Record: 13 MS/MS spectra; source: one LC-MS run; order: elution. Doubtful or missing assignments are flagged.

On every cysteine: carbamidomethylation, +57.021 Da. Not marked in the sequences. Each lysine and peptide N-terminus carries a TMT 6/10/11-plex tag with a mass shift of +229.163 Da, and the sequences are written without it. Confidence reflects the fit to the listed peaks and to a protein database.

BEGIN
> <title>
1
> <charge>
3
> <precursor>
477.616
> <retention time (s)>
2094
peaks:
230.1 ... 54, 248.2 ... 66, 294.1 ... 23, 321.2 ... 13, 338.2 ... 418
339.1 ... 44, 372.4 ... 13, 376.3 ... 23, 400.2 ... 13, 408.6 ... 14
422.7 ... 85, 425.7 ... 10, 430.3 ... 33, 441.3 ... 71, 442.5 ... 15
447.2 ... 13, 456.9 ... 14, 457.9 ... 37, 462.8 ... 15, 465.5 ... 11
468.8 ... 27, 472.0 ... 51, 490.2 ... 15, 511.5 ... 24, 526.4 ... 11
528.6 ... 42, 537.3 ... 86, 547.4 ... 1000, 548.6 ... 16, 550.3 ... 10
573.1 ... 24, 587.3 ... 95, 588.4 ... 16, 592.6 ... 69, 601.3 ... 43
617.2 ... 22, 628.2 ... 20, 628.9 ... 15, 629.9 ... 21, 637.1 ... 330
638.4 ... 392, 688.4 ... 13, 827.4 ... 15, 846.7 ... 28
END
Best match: EASARVDPK - 0.75
Ion assignments: 376.3 y1, 422.7 y5²⁺ or b6²⁺, 430.3 b2, 457.9 y6²⁺, 537.3 y8²⁺

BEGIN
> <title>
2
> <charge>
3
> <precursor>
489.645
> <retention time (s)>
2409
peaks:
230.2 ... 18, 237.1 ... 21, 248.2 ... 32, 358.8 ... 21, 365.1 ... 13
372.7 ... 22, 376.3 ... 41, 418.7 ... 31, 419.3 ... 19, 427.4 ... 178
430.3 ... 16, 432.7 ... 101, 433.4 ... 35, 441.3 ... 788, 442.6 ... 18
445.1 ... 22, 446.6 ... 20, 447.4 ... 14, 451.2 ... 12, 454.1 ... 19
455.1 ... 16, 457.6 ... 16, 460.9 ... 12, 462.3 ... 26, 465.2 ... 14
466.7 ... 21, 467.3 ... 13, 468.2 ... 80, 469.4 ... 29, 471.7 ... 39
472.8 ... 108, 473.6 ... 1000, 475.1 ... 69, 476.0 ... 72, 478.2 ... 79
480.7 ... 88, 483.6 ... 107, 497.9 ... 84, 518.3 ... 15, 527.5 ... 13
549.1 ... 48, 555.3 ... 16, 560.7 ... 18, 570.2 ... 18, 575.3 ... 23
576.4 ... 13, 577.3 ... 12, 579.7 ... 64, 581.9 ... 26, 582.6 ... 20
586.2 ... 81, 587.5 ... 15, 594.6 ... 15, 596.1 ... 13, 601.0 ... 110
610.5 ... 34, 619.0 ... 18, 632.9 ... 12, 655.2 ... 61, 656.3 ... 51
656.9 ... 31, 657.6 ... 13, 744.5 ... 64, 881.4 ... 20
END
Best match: RSASLHLPK - 0.99
Monoisotopic mass: 1465.9135 Da; Share of listed intensity explained: 56%; From protein: Alpha-1-antitrypsin (SERPINA1, P01009)
Ion assignments: 372.7 b5²⁺, 376.3 y1, 432.7 b6-H2O²⁺ or b6-NH3²⁺, 441.3 b6²⁺, 462.3 y6²⁺, 473.6 y2 or b2, 483.6 parent-H2O³⁺, 497.9 b7²⁺ or y7²⁺, 586.2 y3, 744.5 b5

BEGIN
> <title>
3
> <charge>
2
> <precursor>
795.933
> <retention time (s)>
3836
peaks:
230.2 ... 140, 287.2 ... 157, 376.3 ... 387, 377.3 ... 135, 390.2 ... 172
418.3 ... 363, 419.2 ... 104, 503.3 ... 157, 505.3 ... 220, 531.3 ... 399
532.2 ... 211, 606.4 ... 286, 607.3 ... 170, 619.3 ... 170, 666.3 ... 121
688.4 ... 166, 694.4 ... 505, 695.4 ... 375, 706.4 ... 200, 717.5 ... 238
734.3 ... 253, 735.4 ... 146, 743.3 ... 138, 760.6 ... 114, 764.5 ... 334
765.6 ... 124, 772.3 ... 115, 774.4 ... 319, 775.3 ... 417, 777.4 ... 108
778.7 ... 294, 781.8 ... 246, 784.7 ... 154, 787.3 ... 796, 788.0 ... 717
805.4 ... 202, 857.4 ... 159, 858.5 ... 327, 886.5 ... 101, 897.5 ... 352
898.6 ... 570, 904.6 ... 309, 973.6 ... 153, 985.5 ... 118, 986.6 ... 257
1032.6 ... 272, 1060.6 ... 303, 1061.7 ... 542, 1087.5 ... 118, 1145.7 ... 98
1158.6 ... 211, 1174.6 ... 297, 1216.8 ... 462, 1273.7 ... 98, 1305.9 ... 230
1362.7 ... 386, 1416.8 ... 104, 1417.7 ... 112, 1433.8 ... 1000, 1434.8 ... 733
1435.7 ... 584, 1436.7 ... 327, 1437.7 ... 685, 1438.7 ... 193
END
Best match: GMLYYQTEK - 0.99
Monoisotopic mass: 1589.8529 Da; Share of listed intensity explained: 29%; From protein: Neutrophil cytosol factor 2 (NCF2, P19878)
Ion assignments: 287.2 b1, 376.3 y1, 377.3 y1+i, 390.2 a2, 418.3 b2, 419.2 b2+i, 503.3 a3, 505.3 y2, 531.3 b3, 606.4 y3, 666.3 a4, 694.4 b4, 717.5 y4-NH3, 734.3 y4, 735.4 y4+i, 787.3 parent-H2O²⁺, 857.4 b5, 897.5 y5, 985.5 b6, 1060.6 y6

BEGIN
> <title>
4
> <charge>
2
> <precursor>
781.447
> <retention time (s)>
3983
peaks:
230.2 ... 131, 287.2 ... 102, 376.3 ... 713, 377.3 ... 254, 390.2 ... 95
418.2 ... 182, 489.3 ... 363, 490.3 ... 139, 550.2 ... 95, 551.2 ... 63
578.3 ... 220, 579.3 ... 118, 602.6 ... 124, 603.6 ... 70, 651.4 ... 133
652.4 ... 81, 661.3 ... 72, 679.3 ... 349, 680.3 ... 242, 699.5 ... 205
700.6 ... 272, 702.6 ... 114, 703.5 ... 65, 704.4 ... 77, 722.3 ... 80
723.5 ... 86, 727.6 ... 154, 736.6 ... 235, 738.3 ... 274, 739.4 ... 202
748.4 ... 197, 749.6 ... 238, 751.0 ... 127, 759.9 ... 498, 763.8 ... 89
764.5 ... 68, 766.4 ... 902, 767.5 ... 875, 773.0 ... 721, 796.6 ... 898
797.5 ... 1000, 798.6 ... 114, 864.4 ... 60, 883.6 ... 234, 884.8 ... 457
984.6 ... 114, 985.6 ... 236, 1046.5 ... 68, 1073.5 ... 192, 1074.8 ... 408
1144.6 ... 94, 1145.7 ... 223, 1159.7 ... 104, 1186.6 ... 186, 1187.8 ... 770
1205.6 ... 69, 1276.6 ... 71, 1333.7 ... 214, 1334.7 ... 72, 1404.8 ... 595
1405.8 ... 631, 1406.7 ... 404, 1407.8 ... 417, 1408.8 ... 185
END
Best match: GMCTSPPLIK - 0.99
Monoisotopic mass: 1560.8774 Da; Share of listed intensity explained: 35%; From protein: Coagulation factor XIII B chain (F13B, P05160)
Ion assignments: 287.2 b1, 376.3 y1, 377.3 y1+i, 390.2 a2, 418.2 b2, 489.3 y2, 490.3 y2+i, 550.2 a3, 578.3 b3, 602.6 y3, 651.4 a4, 661.3 b4-H2O, 679.3 b4, 699.5 y4, 748.4 b5-H2O, 766.4 b5, 796.6 y5, 883.6 y6, 984.6 y7, 1073.5 b8, 1144.6 y8, 1186.6 b9

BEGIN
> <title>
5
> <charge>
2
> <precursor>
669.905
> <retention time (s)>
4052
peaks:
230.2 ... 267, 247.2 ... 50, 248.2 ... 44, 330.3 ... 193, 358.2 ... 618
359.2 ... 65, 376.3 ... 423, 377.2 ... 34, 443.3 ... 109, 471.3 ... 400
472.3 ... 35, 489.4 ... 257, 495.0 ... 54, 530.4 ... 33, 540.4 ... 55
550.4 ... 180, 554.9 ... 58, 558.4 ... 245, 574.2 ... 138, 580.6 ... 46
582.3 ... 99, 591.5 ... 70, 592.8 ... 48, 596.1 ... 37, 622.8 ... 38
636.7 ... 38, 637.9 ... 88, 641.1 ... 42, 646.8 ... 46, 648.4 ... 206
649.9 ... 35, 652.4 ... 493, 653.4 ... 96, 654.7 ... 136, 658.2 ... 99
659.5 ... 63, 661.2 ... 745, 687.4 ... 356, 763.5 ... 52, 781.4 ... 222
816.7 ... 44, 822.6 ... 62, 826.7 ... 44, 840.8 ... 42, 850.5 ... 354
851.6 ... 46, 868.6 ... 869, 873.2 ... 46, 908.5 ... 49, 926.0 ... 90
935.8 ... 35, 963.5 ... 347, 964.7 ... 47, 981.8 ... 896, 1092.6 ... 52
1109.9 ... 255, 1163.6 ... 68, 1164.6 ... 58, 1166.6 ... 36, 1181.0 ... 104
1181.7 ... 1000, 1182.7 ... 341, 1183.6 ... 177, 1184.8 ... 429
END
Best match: QLSEYLK - 0.99
Monoisotopic mass: 1337.7960 Da; Share of listed intensity explained: 59%; From protein: Lactoperoxidase (LPO, P22079)
Ion assignments: 330.3 a1, 358.2 b1, 376.3 y1, 377.2 y1+i, 443.3 a2, 471.3 b2, 489.4 y2, 530.4 a3, 540.4 b3-H2O, 558.4 b3, 652.4 y3, 653.4 y3+i, 659.5 a4, 661.2 parent-H2O²⁺, 687.4 b4, 763.5 y4-H2O, 781.4 y4, 822.6 a5, 850.5 b5, 851.6 b5+i, 868.6 y5, 963.5 b6, 964.7 b6+i, 981.8 y6

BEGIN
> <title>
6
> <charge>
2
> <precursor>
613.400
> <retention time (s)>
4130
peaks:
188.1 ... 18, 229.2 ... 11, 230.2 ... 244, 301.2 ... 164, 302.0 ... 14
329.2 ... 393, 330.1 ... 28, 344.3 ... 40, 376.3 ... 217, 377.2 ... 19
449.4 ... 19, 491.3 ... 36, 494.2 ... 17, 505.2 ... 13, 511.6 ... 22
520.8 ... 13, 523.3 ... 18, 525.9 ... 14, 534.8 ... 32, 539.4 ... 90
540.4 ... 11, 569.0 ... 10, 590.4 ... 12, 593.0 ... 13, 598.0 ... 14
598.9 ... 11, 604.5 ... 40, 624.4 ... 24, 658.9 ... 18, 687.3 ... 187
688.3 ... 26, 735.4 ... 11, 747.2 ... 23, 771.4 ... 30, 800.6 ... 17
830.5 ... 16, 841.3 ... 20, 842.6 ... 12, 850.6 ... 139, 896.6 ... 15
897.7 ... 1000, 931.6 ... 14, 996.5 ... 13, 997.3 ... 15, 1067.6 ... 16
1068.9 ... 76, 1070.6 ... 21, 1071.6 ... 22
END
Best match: VPLPVDK - 0.99
Monoisotopic mass: 1224.7848 Da; Share of listed intensity explained: 73%; From protein: Secretoglobin family 3A member 2 (SCGB3A2, Q96PL1)
Ion assignments: 301.2 a1, 329.2 b1, 344.3 y4²⁺, 376.3 y1, 377.2 y1+i, 491.3 y2, 511.6 a3, 539.4 b3, 540.4 b3+i, 604.5 parent-H2O²⁺, 687.3 y4, 688.3 y4+i, 850.6 b6, 897.7 y6

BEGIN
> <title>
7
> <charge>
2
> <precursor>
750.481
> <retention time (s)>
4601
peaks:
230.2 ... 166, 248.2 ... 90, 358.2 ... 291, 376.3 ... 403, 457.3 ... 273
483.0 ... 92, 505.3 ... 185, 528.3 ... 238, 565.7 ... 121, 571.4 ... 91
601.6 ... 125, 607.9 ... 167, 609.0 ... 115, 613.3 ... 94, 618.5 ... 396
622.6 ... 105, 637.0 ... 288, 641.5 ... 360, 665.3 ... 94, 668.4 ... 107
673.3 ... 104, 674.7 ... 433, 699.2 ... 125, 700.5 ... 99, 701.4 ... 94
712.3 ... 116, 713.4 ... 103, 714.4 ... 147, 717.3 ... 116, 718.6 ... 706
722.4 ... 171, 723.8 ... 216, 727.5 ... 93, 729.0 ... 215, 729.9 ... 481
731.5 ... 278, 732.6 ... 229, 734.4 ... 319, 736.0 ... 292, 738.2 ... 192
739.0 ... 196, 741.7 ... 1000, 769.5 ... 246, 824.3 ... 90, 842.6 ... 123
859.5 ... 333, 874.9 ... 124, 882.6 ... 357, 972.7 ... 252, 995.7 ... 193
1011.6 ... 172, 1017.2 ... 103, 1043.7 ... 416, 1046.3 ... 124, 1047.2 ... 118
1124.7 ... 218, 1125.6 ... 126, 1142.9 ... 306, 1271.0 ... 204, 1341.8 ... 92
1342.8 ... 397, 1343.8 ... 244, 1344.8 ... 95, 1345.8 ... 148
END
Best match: QVALQIIEK - 0.99
Monoisotopic mass: 1498.9489 Da; Share of listed intensity explained: 42%; From protein: ATP-binding cassette sub-family A member 13 (ABCA13, Q86UQ4)
Ion assignments: 358.2 b1, 376.3 y1, 457.3 b2, 505.3 y2, 528.3 b3, 618.5 y3, 641.5 b4, 731.5 y4, 741.7 parent-H2O²⁺, 769.5 b5, 859.5 y5, 882.6 b6, 972.7 y6, 995.7 b7, 1043.7 y7, 1124.7 b8, 1125.6 b8+i, 1142.9 y8

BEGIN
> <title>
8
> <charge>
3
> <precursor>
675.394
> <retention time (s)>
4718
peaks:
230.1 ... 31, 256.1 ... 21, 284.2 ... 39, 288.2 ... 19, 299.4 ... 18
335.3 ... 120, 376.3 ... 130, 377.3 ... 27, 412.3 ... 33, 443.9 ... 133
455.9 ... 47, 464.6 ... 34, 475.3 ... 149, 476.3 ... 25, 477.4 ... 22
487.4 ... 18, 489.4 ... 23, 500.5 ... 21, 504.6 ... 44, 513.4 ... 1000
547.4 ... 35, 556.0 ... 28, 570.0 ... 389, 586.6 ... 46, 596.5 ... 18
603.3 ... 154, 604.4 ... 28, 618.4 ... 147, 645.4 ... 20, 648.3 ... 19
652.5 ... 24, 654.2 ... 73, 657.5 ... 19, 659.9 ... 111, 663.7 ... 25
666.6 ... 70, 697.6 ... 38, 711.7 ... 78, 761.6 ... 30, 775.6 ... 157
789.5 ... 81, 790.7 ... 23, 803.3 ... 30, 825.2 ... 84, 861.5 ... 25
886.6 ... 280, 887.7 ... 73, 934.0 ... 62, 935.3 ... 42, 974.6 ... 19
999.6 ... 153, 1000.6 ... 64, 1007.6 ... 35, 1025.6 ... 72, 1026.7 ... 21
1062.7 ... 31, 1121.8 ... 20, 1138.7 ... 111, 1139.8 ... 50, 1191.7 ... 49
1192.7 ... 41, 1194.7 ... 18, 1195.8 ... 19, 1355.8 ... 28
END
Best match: RAPDLQDLPWQVK - 0.99
Monoisotopic mass: 2023.1620 Da; Share of listed intensity explained: 74%; From protein: Vitamin K-dependent protein Z (PROZ, P22891)
Ion assignments: 335.3 b4²⁺, 376.3 y1, 377.3 y1+i, 443.9 y5²⁺, 455.9 b6²⁺, 475.3 y2, 476.3 y2+i, 500.5 y6²⁺, 513.4 b7²⁺, 570.0 b8²⁺, 603.3 y3, 604.4 y3+i, 618.4 b9²⁺, 775.6 b11²⁺ or y11-H2O²⁺, 789.5 y4, 790.7 y4+i, 825.2 b12²⁺, 886.6 y5, 887.7 y5+i, 999.6 y6, 1000.6 y6+i, 1007.6 b7-H2O, 1025.6 b7, 1026.7 b7+i, 1138.7 b8, 1139.8 b8+i, 1355.8 y9

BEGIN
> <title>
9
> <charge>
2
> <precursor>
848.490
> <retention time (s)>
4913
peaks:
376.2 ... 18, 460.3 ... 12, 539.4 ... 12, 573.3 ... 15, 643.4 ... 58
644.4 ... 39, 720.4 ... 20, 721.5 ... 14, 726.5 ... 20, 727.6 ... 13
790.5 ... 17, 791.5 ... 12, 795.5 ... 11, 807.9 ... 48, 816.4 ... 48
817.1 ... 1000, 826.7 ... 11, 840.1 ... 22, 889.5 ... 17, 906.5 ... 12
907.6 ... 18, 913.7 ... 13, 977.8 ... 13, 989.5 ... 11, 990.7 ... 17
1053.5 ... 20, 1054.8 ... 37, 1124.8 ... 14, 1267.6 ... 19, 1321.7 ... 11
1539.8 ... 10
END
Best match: ETLFSVM[Oxidation]PGLK - 0.90
Monoisotopic mass: 1694.9683 Da; Share of listed intensity explained: 7%; From protein: Inter-alpha-trypsin inhibitor heavy chain H4 (ITIH4, Q14624)
Ion assignments: 376.2 y1, 460.3 b2, 643.4 y4, 720.4 b4, 906.5 b6

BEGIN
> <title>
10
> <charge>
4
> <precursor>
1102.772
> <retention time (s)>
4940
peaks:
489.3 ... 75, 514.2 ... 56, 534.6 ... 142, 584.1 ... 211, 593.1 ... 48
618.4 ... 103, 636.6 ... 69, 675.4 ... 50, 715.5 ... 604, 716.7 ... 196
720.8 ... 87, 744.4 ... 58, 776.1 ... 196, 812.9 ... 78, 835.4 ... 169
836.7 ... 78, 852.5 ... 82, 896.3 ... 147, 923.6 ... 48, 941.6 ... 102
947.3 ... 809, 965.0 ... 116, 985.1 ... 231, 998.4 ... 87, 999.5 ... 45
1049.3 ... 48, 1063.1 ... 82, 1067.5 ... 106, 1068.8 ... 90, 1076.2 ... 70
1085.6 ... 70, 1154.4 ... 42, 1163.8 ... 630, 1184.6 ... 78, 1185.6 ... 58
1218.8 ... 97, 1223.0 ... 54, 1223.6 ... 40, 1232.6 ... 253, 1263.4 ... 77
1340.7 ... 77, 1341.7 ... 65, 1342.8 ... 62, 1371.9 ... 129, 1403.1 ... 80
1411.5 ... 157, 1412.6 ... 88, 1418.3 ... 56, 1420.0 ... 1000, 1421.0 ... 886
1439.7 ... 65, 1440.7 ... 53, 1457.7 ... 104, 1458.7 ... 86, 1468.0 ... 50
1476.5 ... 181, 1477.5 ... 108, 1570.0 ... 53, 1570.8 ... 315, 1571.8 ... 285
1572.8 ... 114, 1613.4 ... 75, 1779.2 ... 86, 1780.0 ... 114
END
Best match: DLCGCYSVSSVLPGCAQPWNHGETFTCTAAHPELK - 0.90
Monoisotopic mass: 4407.0587 Da; Share of listed intensity explained: 42%
Ion assignments: 489.3 y2, 618.4 b3 or y3, 675.4 b4, 715.5 y4, 776.1 y18³⁺, 835.4 b5, 852.5 y5, 896.3 y14²⁺, 923.6 y6, 998.4 b6, 999.5 b6+i, 1067.5 b7-H2O, 1085.6 b7, 1184.6 b8, 1185.6 b8+i, 1340.7 b10-H2O, 1341.7 b10-H2O+i, 1420.0 y23²⁺, 1439.7 b11-H2O, 1440.7 b11-H2O+i, 1457.7 b11, 1458.7 b11+i, 1476.5 y24²⁺, 1570.8 b12, 1571.8 b12+i, 1779.2 b30²⁺ or y30-NH3²⁺

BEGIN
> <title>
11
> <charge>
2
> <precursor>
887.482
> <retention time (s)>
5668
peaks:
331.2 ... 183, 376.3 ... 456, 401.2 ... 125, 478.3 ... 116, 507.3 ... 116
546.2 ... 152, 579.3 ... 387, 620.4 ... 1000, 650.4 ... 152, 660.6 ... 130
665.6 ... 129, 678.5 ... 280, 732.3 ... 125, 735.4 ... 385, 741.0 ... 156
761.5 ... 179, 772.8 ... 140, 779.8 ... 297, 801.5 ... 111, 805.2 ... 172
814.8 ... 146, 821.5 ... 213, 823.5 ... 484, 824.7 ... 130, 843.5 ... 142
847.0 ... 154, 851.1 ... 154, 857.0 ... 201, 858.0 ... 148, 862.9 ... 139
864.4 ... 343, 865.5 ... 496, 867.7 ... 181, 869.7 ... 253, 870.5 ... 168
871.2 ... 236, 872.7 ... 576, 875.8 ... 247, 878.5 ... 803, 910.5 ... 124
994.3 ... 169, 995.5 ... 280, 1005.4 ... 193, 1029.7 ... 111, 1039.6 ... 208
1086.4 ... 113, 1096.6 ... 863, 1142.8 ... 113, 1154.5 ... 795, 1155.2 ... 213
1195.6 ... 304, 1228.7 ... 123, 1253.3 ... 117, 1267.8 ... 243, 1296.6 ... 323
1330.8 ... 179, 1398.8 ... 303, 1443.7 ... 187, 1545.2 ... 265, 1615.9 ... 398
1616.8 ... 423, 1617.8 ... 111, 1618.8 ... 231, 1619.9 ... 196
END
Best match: TFTVTMEDLMK - 0.99
Monoisotopic mass: 1772.9458 Da; Share of listed intensity explained: 49%; From protein: CMRF35-like molecule 1 (CD300LF, Q8TDQ1)
Ion assignments: 331.2 b1, 376.3 y1, 478.3 b2, 507.3 y2, 579.3 b3, 620.4 y3, 650.4 a4, 660.6 b4-H2O, 678.5 b4, 735.4 y4, 761.5 b5-H2O, 864.4 y5, 878.5 parent-H2O²⁺, 910.5 b6, 995.5 y6, 1039.6 b7, 1096.6 y7, 1154.5 b8, 1195.6 y8, 1267.8 b9, 1296.6 y9, 1398.8 b10, 1443.7 y10

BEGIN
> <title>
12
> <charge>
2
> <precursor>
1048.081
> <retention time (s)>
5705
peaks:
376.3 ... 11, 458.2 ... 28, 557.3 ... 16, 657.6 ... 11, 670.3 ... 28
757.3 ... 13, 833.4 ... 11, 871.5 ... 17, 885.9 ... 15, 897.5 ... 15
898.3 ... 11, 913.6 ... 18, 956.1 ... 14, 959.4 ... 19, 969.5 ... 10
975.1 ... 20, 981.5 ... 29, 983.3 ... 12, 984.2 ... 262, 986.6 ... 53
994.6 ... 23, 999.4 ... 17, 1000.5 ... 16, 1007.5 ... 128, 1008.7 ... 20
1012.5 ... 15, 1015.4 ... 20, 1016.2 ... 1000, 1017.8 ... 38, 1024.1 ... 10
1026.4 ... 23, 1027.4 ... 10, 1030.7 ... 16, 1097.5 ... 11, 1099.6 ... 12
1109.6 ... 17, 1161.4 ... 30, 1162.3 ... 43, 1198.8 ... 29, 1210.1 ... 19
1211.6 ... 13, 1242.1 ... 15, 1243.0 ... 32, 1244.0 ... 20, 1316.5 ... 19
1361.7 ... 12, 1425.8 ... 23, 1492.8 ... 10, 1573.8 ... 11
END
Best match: LDVLSNDLVM[Oxidation]NM[Oxidation]LK - 0.90
Monoisotopic mass: 2094.1470 Da; Share of listed intensity explained: 7%; From protein: Fructose-1,6-bisphosphatase 1 (FBP1, P09467)
Ion assignments: 458.2 b2, 670.3 b4, 986.6 b7, 1198.8 b9, 1425.8 y10

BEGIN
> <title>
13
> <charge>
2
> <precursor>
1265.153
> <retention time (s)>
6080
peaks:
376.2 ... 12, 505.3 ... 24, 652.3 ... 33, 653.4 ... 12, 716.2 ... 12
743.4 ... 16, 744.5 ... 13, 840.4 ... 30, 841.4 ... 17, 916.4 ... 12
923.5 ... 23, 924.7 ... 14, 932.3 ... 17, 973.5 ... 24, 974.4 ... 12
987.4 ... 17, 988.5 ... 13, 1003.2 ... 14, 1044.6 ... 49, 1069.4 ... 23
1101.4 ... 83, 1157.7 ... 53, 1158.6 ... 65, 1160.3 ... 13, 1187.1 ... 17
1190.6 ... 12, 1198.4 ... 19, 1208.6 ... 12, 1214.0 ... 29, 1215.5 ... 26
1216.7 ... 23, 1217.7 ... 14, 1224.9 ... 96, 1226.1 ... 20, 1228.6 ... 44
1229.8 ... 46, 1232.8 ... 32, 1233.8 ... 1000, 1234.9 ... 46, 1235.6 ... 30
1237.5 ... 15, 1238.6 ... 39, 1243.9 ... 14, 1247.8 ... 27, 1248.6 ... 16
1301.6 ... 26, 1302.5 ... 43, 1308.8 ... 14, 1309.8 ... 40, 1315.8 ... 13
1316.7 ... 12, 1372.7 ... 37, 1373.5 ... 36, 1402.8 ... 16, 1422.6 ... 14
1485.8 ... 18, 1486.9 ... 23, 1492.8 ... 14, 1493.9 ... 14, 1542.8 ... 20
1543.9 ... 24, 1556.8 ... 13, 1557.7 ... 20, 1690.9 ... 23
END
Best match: VPSTETEALASNLM[Oxidation]GMFEK - 0.80; or VPSTETEALASNLMGM[Oxidation]FEK - 0.05
The fragments leave the site open.
From protein: Rab GDP dissociation inhibitor alpha (GDI1, P31150)
Ion assignments for the first candidate: 505.3 y2, 652.3 y3, 653.4 y3+i, 840.4 y5, 841.4 y5+i, 973.5 b7, 974.4 b7+i, 1044.6 b8, 1101.4 y18²⁺, 1157.7 b9, 1228.6 b10, 1301.6 y9, 1372.7 y10, 1373.5 y10+i, 1542.8 b13

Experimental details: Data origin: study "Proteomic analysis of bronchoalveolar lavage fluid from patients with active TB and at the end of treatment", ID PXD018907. Sample source (organism): Homo sapiens. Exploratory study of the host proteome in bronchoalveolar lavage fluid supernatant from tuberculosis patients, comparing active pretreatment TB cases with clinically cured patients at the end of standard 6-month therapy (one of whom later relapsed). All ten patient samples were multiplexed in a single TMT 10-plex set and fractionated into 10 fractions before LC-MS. BALF supernatant filtered, concentrated, albumin/IgG depleted, acetone precipitated, FASP trypsin digestion, TMT 10-plex labelling, pooled, C18 StageTip high-pH fractionation (10 fractions); nanoLC C18, Orbitrap Fusion Lumos, positive DDA SPS-MS3. Recorded for this sample: material: bronchoalveolar lavage fluid supernatant; mixed groups: active TB pretreatment and end of treatment in one TMT set; extract: albumin and IgG depleted, C18 StageTip fractionated peptides; fraction: fraction 7. The proteins had been digested by trypsin. The instrument in this experiment was Orbitrap Fusion Lumos; ions were fragmented by CID. Expect fragment mass errors of up to 0.5 m/z.